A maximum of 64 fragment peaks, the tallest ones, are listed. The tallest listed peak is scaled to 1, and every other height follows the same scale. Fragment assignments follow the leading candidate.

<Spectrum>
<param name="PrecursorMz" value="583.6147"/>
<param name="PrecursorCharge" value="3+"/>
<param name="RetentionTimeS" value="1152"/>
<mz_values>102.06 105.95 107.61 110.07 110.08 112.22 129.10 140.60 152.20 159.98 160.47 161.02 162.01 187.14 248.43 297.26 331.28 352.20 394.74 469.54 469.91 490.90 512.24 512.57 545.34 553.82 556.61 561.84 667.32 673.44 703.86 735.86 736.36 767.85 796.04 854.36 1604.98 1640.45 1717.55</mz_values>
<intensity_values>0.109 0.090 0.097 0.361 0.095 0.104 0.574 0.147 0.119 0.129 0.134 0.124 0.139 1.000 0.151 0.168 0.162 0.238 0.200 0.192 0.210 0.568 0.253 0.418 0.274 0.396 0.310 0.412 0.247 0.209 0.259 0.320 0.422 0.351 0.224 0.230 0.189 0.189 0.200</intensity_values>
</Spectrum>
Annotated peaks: 545.34 (y4+), 673.44 (y5+ +K), 394.74 (y6++ +D), 767.85 (y12++), 512.24 (y12+++), 352.20 (b3+ +TIH), 129.10 (y1-H2O+), 735.86 (y12-CH4SO++), 187.14 (a2+), 102.06 (immonium E), 110.07 (immonium H), 512.57 (y12+++ isotope), 736.36 (y12-CH4SO++ isotope)
Best candidate: TIHDM(ox)M(ox)AEDKELRK [0.90]
Modified residues: oxidation on M5 and oxidation on M6 | Formula: C71H121N21O26S2 | Monoisotopic mass: 1747.8233 Da | Share of listed intensity explained: 47% | Bonds covered: 5 of 13

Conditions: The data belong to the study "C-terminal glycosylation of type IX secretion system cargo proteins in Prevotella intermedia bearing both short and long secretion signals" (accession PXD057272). The sample was obtained from Prevotella intermedia ATCC 25611 = DSM 20706. Digest: trypsin. The instrument was Orbitrap Fusion Lumos.